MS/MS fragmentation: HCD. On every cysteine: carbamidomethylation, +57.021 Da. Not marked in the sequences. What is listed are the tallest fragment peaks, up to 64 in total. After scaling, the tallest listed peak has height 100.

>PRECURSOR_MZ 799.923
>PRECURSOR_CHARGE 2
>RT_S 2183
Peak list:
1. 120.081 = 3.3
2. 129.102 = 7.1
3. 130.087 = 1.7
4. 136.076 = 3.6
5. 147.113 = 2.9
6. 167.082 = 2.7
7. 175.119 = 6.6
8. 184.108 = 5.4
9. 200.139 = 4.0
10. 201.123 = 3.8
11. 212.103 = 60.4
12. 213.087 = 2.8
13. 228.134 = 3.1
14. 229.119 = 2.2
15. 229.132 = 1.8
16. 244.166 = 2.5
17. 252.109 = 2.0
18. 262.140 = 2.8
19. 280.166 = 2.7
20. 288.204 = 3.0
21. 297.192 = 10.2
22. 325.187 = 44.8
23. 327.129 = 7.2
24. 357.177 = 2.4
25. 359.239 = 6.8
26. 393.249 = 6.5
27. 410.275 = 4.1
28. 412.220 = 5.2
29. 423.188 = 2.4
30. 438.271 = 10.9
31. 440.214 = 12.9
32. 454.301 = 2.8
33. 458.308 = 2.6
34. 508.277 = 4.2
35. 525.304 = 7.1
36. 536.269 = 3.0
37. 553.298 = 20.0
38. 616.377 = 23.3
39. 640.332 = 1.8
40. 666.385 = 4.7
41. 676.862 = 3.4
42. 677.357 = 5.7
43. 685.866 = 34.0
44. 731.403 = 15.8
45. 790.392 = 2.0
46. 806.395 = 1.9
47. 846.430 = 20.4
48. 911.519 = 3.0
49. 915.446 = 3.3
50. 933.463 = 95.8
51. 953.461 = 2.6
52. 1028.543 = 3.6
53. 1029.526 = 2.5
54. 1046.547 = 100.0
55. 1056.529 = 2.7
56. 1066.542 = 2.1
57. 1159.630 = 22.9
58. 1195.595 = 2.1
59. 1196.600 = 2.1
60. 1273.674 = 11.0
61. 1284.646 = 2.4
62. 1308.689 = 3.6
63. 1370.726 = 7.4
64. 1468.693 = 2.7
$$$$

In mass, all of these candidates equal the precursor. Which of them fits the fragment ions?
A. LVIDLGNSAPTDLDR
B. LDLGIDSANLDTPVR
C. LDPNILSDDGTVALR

C, that is, LDPNILSDDGTVALR.

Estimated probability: 99%
Fragment matches:
175.119 → y1
184.108 → PN-CO internal
200.139 → NI-CO internal
201.123 → a2
212.103 → PN internal
213.087 → DP internal
228.134 → NI internal
229.119 → b2
288.204 → y2
325.187 → PNI internal
327.129 → DPN internal
359.239 → y3
412.220 → a4
423.188 → b4-NH3
438.271 → PNIL internal
440.214 → b4
458.308 → y4
525.304 → a5
536.269 → b5-NH3
553.298 → b5
616.377 → y6
640.332 → PNILSD internal
666.385 → b6
676.862 → y13-H2O 2+
677.357 → y13-NH3 2+
685.866 → y13 2+
731.403 → y7
846.430 → y8
915.446 → y9-H2O
933.463 → y9
1028.543 → y10-H2O
1029.526 → y10-NH3
1046.547 → y10
1159.630 → y11
1273.674 → y12
1370.726 → y13